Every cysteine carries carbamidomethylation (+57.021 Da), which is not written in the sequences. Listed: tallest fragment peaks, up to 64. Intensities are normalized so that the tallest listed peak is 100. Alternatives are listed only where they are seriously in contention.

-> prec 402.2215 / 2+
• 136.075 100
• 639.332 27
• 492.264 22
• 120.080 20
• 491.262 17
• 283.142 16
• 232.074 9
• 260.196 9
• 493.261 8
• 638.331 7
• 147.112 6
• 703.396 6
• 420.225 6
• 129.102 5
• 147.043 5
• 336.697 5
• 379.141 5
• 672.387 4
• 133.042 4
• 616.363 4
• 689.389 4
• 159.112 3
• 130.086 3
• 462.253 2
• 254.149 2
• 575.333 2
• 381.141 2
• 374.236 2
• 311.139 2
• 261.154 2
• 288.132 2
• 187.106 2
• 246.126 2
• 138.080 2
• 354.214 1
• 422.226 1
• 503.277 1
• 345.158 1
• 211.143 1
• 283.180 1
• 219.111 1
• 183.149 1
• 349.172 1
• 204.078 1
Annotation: 129.102 [y1-H2O], 130.086 [y1-NH3], 147.112 [y1], 336.697 [y6^2], 349.172 [y3], 462.253 [y4], 575.333 [y5], 672.387 [y6]
Best match: MPILSDK
Confidence: 0.85
Other candidates: anything else [0.15]
Elemental formula: C35H62N8O11S
Monoisotopic mass: 802.4259 Da
Error: +3.2 ppm
Explained intensity: 9%
Precursor neutral mass: 802.428 Da

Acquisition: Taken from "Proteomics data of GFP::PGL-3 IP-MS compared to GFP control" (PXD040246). The sample was obtained from Caenorhabditis elegans. The sample: material: embryos; treatment: heat stress (26 °C); extract: GFP-Trap immunoprecipitation. Proteolytic enzyme: trypsin. Fragmentation by HCD; spectra measured on Orbitrap Exploris 480.